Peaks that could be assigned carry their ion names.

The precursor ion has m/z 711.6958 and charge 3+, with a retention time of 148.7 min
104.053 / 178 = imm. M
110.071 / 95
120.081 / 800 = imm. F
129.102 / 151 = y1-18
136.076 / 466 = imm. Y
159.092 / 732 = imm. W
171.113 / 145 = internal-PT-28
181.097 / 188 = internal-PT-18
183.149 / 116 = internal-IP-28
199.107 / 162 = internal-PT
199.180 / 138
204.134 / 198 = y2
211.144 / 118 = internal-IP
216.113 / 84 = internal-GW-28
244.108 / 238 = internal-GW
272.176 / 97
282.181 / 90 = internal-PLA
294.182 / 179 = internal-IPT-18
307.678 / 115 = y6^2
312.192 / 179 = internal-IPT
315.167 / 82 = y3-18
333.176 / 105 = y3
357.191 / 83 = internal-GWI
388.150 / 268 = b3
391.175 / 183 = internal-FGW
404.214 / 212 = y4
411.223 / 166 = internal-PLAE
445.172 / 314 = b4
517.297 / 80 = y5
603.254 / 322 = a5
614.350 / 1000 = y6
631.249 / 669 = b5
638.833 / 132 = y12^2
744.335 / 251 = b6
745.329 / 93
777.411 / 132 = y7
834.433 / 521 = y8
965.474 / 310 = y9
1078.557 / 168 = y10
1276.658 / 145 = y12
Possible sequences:
1. [Gln->pyro-Glu]-QEFGWIIPTLMGYPLAEGK, probability 99%
Modified residues: cyclisation to pyroglutamate on the N-terminus
Monoisotopic mass: 2132.0652 Da
Error: +0.2 ppm
Explained intensity: 96%
Backbone bonds with an ion: 14 of 18
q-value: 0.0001
Order not fixed by the main ion series: Q1-F3, P8-T9, G18-K19

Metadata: The sample derives from Mus musculus. Experimental condition: genotype: wild type; material: kidney; extract: integral membrane fraction (carbonate-extracted); time: adult. The digesting enzyme was trypsin.